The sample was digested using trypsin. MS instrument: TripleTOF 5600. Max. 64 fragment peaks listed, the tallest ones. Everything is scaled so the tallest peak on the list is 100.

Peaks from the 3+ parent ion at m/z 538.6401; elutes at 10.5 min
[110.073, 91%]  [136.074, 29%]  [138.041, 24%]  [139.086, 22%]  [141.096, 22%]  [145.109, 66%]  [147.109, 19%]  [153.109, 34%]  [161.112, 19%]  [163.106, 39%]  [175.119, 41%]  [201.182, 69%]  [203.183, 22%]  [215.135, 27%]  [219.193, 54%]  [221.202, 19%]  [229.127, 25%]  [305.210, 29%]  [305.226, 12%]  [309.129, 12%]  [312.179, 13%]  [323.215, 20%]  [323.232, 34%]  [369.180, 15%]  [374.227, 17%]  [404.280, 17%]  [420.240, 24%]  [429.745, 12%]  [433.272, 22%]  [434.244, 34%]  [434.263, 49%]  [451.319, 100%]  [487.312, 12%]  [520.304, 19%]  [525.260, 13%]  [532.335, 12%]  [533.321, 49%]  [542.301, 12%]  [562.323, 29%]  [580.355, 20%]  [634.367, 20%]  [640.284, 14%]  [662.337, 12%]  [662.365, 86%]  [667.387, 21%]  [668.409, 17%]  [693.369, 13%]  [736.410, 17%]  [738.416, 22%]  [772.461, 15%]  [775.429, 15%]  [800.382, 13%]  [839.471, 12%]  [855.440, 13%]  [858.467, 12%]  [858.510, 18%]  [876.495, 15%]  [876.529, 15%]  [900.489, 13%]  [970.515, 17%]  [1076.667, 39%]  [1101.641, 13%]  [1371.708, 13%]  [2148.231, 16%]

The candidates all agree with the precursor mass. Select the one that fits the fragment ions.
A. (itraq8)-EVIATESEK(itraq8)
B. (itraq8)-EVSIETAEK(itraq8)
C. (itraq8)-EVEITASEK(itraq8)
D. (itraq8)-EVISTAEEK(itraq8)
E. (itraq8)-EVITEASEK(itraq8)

Selected: C, (itraq8)-EVEITASEK(itraq8). The counts of b and y ions that match are 5 for A, 4 for B, 10 for C, 4 for D and 8 for E.

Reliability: 99%
Fragment annotation:
- 305.210: whole tag
- 420.240: y_5++
- 434.263: b_1
- 451.319: y_1
- 533.321: b_2
- 580.355: y_2
- 634.367: a_3
- 662.365: b_3
- 667.387: y_3
- 738.416: y_4
- 839.471: y_5
- 858.467: b_5-H2O
- 876.495: b_5